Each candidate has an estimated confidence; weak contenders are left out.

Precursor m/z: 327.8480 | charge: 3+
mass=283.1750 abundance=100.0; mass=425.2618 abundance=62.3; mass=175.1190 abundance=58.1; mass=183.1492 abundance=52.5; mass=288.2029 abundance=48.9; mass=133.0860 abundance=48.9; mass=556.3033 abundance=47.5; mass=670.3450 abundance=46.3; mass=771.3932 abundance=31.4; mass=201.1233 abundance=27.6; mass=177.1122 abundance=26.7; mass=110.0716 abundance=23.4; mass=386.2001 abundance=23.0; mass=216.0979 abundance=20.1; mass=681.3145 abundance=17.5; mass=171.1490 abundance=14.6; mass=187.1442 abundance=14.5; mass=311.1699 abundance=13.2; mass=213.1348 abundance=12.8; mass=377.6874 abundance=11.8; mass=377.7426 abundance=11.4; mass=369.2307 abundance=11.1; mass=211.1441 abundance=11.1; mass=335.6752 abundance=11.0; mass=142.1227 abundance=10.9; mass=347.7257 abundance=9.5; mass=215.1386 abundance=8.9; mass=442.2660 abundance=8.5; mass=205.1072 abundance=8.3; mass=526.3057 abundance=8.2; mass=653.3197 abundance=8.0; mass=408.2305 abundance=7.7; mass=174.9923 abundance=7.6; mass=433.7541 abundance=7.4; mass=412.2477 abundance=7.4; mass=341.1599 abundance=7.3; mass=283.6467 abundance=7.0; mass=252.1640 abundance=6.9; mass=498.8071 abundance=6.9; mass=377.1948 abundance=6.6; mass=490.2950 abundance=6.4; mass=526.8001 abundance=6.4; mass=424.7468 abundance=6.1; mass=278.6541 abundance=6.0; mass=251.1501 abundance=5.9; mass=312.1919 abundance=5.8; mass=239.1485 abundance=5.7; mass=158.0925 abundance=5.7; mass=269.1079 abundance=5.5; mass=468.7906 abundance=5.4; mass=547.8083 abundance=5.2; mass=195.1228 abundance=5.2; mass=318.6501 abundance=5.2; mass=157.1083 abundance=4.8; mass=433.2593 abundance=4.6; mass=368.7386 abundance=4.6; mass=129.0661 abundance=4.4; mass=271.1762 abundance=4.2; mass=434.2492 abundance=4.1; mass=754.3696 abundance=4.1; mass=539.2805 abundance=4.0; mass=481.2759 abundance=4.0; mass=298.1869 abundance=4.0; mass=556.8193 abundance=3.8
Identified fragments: 175.1190 -> y1; 288.2029 -> y2; 425.2618 -> y3; 213.1348 -> y3(2+); 556.3033 -> y4; 278.6541 -> y4(2+); 670.3450 -> y5; 335.6752 -> y5(2+); 771.3932 -> y6; 386.2001 -> y6(2+); 211.1441 -> b2; 312.1919 -> b3; 157.1083 -> y1-18; 158.0925 -> y1-17; 271.1762 -> y2-17; 539.2805 -> y4-17; 653.3197 -> y5-17; 754.3696 -> y6-17; 377.1948 -> y6-18(2+); 377.6874 -> y6-17(2+); 183.1492 -> a2; 187.1442 -> int(IT-28); 215.1386 -> int(IT); 216.0979 -> int(TN); 251.1501 -> int(HL); 269.1079 -> int(MH); 110.0716 -> Imm-H
Best candidate: PITNMHLR
Confidence in the match: confident, 99%
Alternative assignments: none
Elemental formula: C42H72N14O11S
Monoisotopic mass: 980.5226 Da
Mass error: -0.4 ppm
Cleavages seen: 6 of 7
Neutral mass: 980.522 Da
Stretches of unproven order: P1-I2

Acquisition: Taxon: Homo sapiens. Fragmentation type: HCD.